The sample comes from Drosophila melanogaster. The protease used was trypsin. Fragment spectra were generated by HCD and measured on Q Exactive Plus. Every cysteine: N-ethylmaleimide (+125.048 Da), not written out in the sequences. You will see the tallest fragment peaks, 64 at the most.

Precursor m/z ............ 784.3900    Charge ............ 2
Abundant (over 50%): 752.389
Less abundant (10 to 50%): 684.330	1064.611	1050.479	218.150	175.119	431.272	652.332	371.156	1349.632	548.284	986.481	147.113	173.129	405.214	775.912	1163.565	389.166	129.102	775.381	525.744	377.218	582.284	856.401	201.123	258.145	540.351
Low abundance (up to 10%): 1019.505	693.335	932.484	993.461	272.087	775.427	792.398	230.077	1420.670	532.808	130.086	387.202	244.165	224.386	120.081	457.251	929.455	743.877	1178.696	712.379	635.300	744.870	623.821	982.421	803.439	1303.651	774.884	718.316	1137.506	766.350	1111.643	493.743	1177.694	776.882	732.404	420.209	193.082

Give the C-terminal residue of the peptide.
Arginine, i.e. R.

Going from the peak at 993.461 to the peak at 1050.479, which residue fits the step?
The gap amounts to 57.018; the matching residue is glycine (G) at residue mass 57.021.

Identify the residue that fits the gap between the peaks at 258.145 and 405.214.
That is a gap of 147.069, so it matches phenylalanine (F) (residue mass 147.068).

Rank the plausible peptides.
SIGFIGHYM[+15.9949]DQKR (99%)

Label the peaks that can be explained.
[(175.119, "y1 +R"), (431.272, "y3 +QK"), (693.335, "y5 +M[+15.9949]D"), (856.401, "y6 +Y"), (993.461, "y7 +H"), (1050.479, "y8 +G"), (525.744, "y8²⁺"), (1163.565, "y9 +I"), (582.284, "y9²⁺"), (684.330, "y11²⁺ +GF"), (201.123, "b2 +SI"), (258.145, "b3 +G"), (405.214, "b4 +F"), (712.379, "b7 +IGH"), (1137.506, "b10 +YM[+15.9949]D"), (792.398, "y6-CH4SO"), (929.455, "y7-CH4SO"), (986.481, "y8-CH4SO"), (493.743, "y8-CH4SO²⁺"), (1303.651, "y11-CH4SO"), (1349.632, "y11-H2O"), (652.332, "y11-CH4SO²⁺"), (387.202, "b4-H2O"), (173.129, "a2"), (377.218, "a4"), (752.389, "precursor-CH4SO²⁺"), (775.381, "precursor-H2O²⁺"), (120.081, "imm. F")]

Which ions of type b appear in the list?
b2, b3, b4, b7 and b10.

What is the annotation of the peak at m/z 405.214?
Identity of m/z 405.214: b4 - the first 4 residues (SIGF), charge 1+.

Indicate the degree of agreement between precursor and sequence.
Since the calculated m/z is 784.3879, the error works out to +2.6 ppm.

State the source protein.
ATP-citrate synthase (Q6AWP8), residues 1078 to 1090 (shared; other genes: 1).